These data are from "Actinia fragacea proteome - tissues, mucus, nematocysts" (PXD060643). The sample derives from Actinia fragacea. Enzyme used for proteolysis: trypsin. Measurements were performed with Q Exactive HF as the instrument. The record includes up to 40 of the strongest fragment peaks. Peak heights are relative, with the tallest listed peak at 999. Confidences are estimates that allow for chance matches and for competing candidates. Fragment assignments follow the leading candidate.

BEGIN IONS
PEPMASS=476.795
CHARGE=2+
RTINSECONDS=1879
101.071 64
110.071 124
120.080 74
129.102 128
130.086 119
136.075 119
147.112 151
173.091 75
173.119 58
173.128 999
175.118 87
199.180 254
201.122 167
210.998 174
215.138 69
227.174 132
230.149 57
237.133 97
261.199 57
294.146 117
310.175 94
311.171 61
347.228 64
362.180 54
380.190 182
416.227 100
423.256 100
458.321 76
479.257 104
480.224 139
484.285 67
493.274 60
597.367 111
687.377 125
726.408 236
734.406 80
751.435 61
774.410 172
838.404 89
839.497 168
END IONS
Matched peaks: imm(H) = 110.071; y(1)-H2O+ = 129.102; y(1)-NH3+ = 130.086; y(1)+ = 147.112; a(2)+ = 199.180; b(2)+ = 227.174; y(2)-H2O+ = 230.149; y(3)+ = 347.228; internal-EIH-H2O = 362.180; internal-EIH = 380.190; internal-EIHV = 479.257; y(4)+ = 484.285; internal-LEIH = 493.274; y(5)+ = 597.367; y(6)+ = 726.408; y(7)+ = 839.497
Match: ILEIHVTK (confidence 0.99)
Calculated monoisotopic mass: 951.5753 Da; Explained intensity: 38%; Bond coverage: 6 of 7; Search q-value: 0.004; Observed mass: 951.575 Da; Termini: one end was not made by the enzyme; Order not fixed by the main ion series: V6-T7